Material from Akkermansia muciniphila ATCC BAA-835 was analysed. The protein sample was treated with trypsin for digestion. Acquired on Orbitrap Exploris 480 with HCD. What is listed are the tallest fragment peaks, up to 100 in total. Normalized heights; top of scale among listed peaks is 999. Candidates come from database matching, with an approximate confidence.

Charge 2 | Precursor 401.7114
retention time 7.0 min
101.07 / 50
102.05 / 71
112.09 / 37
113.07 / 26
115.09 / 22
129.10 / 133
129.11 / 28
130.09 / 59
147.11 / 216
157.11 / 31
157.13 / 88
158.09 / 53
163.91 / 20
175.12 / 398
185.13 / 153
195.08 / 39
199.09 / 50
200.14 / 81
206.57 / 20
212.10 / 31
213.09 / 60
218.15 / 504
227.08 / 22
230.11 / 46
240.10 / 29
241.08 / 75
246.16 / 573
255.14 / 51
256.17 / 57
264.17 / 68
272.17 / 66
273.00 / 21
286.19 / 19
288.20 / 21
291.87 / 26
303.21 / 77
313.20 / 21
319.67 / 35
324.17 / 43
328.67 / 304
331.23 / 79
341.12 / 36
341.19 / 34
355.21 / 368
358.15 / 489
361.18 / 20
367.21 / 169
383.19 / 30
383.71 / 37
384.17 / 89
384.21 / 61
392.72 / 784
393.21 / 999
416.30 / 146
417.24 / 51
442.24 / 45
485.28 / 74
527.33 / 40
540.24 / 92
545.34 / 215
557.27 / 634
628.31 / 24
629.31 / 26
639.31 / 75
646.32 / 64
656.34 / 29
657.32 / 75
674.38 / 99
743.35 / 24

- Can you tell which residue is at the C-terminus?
  R (arginine).

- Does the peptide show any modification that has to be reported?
  No reportable modification.

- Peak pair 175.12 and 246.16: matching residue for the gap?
  With a residue mass of 71.04, alanine (A) matches the gap of 71.04.

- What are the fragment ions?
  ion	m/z
y1	175.12
y2	246.16
y3	361.18
y6	646.32
b3	313.20
b4	442.24
b5	557.27
b6	628.31
y1-H2O	157.11
y1-NH3	158.09
b5-NH3	540.24
a1	129.11
imm(E)	102.05
imm(R-NH3)	112.09

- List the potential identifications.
  RGVEDAR
Confidence: 99%
Other candidates: -

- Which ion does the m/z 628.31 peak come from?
  That peak, m/z 628.31, is b6: the first 6 residues (RGVEDA), charge 1+.

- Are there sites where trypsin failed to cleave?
  1, located after R1.